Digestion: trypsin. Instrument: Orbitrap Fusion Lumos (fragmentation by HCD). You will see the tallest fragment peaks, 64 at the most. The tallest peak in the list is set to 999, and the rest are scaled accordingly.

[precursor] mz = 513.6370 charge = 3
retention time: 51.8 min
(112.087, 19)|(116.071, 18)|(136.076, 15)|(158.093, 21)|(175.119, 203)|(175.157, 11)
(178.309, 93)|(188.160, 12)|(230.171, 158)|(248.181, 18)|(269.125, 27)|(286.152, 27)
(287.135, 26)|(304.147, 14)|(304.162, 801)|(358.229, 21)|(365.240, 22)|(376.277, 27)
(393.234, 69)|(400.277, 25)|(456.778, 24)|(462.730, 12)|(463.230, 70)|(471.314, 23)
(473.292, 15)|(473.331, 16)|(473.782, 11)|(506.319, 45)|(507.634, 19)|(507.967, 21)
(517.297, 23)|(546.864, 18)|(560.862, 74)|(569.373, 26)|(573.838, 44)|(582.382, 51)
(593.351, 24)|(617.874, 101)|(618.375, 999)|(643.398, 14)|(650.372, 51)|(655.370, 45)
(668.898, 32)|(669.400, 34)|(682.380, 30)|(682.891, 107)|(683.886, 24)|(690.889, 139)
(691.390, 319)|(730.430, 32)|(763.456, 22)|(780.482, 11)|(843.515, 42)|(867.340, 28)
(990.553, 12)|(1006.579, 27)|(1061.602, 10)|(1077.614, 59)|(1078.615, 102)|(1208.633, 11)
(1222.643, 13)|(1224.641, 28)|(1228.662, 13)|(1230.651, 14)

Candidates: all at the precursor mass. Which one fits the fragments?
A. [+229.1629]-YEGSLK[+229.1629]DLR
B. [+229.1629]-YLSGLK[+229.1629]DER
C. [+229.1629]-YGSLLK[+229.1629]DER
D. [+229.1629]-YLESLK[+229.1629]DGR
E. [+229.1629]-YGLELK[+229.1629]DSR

Selected: B, [+229.1629]-YLSGLK[+229.1629]DER.

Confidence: firm
Annotation: immonium R-NH3 at 112.087; immonium Y at 136.076; y1-NH3 at 158.093; y1 at 175.119; whole tag at 230.171; y2-H2O at 286.152; y2-NH3 at 287.135; y2 at 304.162; a1 at 365.240; b1 at 393.234; internal K[+229.1629]D at 473.292; y6++ at 473.782; b2 at 506.319; prec-H2O+++ at 507.634; prec-NH3+++ at 507.967; y7++ at 517.297; b6++ at 560.862; y8++ at 573.838; b3 at 593.351; b7++ at 618.375; internal GLK[+229.1629]D at 643.398; b4 at 650.372; b8++ at 682.891; b5 at 763.456